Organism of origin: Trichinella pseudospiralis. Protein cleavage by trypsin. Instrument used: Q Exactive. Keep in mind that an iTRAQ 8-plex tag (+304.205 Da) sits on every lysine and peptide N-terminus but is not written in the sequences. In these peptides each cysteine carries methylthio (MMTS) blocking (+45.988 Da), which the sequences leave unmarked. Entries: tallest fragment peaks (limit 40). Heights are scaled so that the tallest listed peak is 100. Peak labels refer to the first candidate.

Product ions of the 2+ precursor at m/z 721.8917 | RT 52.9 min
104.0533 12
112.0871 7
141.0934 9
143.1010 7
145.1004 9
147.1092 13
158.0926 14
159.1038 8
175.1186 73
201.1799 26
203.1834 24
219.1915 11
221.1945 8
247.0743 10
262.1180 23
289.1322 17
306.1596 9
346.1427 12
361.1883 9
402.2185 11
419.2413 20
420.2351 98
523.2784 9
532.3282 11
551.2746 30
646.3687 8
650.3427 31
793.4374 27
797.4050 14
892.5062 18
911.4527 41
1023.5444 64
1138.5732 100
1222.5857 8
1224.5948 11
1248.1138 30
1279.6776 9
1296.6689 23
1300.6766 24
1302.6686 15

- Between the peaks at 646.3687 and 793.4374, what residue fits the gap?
  The gap amounts to 147.0687; the matching residue is phenylalanine (F) at residue mass 147.0684.

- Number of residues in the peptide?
  It contains 9 residues.

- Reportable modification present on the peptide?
  Nope.

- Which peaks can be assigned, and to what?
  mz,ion
420.24,b(1)
175.12,y(1)
1023.54,y(8)
911.45,b(5)
650.34,b(3)
551.27,b(2)
793.44,y(6)
262.12,int FN
419.24,y(3)
892.51,y(7)
289.13,y(2)-NH3
797.41,b(4)
158.09,y(1)-NH3
104.05,imm(M)
532.33,y(4)
402.22,y(3)-NH3
361.19,int VFN
523.28,a(2)
306.16,y(2)
646.37,y(5)
112.09,imm(R-NH3)

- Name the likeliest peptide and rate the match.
  DMVFNILMR, 99%

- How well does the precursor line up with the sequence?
  Computed m/z 721.8937, giving -2.8 ppm error.

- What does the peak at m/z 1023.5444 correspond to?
  The m/z 1023.5444 peak is y(8), meaning the last 8 residues (MVFNILMR), charge 1+.

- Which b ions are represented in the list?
  b1, b2, b3, b4 and b5.

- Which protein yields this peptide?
  Chitin-binding type-2 domain-containing protein (T4D_15972, A0A0V1FNY0), residues 83 to 91 (other genes whose proteins hold it: 2).